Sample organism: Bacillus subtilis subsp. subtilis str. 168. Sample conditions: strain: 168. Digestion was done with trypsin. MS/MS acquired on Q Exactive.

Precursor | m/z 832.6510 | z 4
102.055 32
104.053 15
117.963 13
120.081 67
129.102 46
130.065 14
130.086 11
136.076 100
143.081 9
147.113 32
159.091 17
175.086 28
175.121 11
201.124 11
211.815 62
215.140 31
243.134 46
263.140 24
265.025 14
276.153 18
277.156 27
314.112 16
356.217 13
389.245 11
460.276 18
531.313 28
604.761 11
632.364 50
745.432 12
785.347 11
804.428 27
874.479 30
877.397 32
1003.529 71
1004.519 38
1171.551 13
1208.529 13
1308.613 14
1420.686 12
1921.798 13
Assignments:
y1 +K 147.113
y2 +E 276.153
y3 +I 389.245
y4 +A 460.276
y5 +A 531.313
y6 +T 632.364
y7 +L 745.432
y8 +E 874.479
y9 +E 1003.529
b9 1208.529
b9^2 604.761
b11 +VL 1420.686
y1-H2O 129.102
y1-NH3 130.086
AA internal 143.081
LT internal 215.140
IE internal 243.134
YV internal 263.140
LY internal 277.156
immonium E 102.055
immonium M 104.053
immonium F 120.081
immonium Y 136.076
immonium W 159.091
Interpretation: QRFEAM[Oxidation]NWEVLYVEDGNNIEELTAAIEK
Estimated probability: 0.85
Competing matches: QRFEAMNW[Oxidation]EVLYVEDGNNIEELTAAIEK 0.05
The doubt is over which residue is modified.
Elemental formula: C146H223N37O50S
Precursor error: -0.5 ppm
Matched intensity: 69%
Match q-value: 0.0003
Organism: Bacillus subtilis
Order taken from the database: Q1-E9, V10-L11, Y12-I19